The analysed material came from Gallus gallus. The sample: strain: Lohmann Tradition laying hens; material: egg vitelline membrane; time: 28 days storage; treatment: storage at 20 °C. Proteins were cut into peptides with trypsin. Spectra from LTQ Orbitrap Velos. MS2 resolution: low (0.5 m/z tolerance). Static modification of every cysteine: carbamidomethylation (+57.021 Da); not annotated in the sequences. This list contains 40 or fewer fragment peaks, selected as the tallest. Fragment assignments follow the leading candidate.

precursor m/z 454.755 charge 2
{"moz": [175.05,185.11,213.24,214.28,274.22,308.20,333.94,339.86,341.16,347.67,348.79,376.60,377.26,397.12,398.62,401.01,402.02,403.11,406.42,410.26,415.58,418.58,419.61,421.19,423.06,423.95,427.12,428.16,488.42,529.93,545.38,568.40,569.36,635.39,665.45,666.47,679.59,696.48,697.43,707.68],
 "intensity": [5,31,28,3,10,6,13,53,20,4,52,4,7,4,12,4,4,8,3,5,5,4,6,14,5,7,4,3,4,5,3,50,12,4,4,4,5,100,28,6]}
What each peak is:
m/z 175.05: y1 +R
m/z 274.22: y2 +V
m/z 421.19: y3 +M[Oxidation]
m/z 568.40: y4 +F
m/z 696.48: y5 +Q
m/z 348.79: y5++
m/z 398.62: y6++ +V
m/z 213.24: b2 +LV
m/z 341.16: b3 +Q
m/z 488.42: b4 +F
m/z 635.39: b5 +M[Oxidation]
m/z 185.11: a2
m/z 569.36: y4 13C
m/z 697.43: y5 13C
Hits:
1) LVQFM[Oxidation]VR (confidence 0.99)
Monoisotopic mass: 907.4950 Da | Bonds covered: 6 of 6 | Measured neutral mass: 907.495 Da | Stretches of unproven order: none